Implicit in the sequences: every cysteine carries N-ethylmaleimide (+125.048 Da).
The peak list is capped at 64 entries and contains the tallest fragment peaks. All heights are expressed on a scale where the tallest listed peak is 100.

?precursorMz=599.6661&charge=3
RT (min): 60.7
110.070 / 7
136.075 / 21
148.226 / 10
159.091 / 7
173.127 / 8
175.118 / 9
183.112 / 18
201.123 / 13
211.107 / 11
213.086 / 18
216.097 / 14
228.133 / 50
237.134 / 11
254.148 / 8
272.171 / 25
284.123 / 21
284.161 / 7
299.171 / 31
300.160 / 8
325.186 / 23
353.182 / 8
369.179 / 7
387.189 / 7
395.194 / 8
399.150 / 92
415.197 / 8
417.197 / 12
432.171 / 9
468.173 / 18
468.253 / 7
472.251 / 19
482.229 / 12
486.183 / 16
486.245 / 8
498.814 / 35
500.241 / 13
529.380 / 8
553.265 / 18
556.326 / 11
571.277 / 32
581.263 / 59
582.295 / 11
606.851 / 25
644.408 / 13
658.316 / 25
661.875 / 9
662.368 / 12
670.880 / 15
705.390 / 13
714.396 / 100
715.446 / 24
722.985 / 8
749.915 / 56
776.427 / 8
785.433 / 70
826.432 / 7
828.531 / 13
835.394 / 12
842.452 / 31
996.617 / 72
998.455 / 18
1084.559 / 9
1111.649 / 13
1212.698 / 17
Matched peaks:
529.380,y4
644.408,y5 +D
715.446,y6 +A
828.531,y7 +L
996.617,y9 +PA
498.814,y9^2
1111.649,y10 +D
556.326,y10^2
1212.698,y11 +T
606.851,y11^2
670.880,y12^2 +Q
714.396,y13^2 +S
749.915,y14^2 +A
785.433,y15^2 +A
842.452,y16^2 +N
228.133,b2 +LN
299.171,b3 +A
661.875,y12-18^2
662.368,y12-17^2
705.390,y13-18^2
776.427,y15-18^2
211.107,b2-17
353.182,b4-17
213.086,DP internal
216.097,SQ internal
284.123,DPA internal
432.171,SQTD internal
Peptide call: LNAASQTDPALADILRK
Match confidence: 99%
PTMs: none
Intensity explained: 54%
Cleavages seen: 12 of 16
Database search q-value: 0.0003
Residues the ladder does not order: P9-A10, I14-K17

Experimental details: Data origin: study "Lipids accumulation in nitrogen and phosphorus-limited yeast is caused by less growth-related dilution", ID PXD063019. Species listed for the study: Yarrowia lipolytica and Rhodotorula toruloides. The sample: strain: IFO0880; material: cells; method: label-free data-dependent acquisition, Orbitrap Fusion Lumos. Protease: trypsin. Fragmentation technique: HCD.